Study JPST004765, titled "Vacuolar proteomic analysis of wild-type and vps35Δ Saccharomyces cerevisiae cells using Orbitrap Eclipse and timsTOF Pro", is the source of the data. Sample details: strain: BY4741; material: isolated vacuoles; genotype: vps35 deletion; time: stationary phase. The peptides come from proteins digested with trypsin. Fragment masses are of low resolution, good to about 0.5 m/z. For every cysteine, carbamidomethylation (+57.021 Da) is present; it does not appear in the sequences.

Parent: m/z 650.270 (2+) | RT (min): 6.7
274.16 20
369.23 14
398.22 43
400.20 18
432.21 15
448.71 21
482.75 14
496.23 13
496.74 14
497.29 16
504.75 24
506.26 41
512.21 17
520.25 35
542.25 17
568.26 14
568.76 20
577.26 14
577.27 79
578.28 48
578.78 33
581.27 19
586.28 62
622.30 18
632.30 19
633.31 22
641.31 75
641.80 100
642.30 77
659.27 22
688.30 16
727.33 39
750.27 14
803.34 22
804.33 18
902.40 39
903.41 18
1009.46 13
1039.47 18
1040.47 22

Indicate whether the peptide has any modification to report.
No reportable modification.

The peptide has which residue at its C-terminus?
It is glutamine (Q).

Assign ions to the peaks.
274.16 = b3-H2O, 398.22 = y3, 497.29 = y4, 504.75 = y9^2, 520.25 = b10^2, 577.27 = b11^2, 641.31 = prec-H2O^2, 688.30 = b7, 727.33 = y6, 803.34 = b8, 902.40 = b9, 1039.47 = b10

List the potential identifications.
{"GSFSGHDDVHNQ": 0.99}

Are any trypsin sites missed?
Count: 0.

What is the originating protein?
Vacuolar cation-transporting ATPase YPK9 (YPK9, Q12697), residues 264 to 275.

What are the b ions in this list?
b7, b8, b9, b10 and b11.